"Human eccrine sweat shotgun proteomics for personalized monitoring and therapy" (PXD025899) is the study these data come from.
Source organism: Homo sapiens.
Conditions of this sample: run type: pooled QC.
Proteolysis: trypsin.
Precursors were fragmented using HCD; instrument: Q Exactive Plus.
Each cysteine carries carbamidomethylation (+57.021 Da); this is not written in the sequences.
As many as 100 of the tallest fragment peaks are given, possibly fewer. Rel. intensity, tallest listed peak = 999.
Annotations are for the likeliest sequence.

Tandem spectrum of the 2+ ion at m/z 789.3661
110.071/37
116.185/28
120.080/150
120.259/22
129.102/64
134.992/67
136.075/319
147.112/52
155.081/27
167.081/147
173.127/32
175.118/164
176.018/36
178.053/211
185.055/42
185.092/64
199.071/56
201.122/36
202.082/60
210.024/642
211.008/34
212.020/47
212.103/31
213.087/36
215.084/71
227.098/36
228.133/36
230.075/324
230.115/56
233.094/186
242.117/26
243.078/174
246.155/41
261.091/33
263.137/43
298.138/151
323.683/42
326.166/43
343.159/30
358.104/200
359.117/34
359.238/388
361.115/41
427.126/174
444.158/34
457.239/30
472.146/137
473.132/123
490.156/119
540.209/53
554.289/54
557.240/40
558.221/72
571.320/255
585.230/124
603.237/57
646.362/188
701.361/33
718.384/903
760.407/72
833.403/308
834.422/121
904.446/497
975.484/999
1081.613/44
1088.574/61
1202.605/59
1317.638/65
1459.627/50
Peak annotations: {"175.118": "y1 +R", "246.155": "y2 +A", "359.238": "y3 +L", "571.320": "y5 +PD", "718.384": "y6 +F", "833.403": "y7 +D", "904.446": "y8 +A", "975.484": "y9 +A", "1088.574": "y10 +I", "1202.605": "y11 +N", "1317.638": "y12 +D", "261.091": "b2 +EM", "490.156": "b4 +DN", "603.237": "b5 +I", "457.239": "y4-17", "554.289": "y5-17", "701.361": "y6-17", "243.078": "b2-18", "358.104": "b3-18", "472.146": "b4-18", "473.132": "b4-17", "585.230": "b5-18", "233.094": "a2", "185.092": "int PD-28", "202.082": "int DN-28", "213.087": "int PD", "228.133": "int NI", "230.075": "int DN", "326.166": "int PDL", "343.159": "int DNI", "361.115": "int MDN", "120.080": "imm F"}
Sequence: EMDNIAADFPDLAR (confidence 0.99)
Protein match: Carboxypeptidase A4 (CPA4, Q9UI42)
Location: 132-145
Organism: Homo sapiens
Observed mass: 1576.718 Da
Specificity: one end was not made by the enzyme
Order not fixed by the main ion series: E1-M2, P10-D11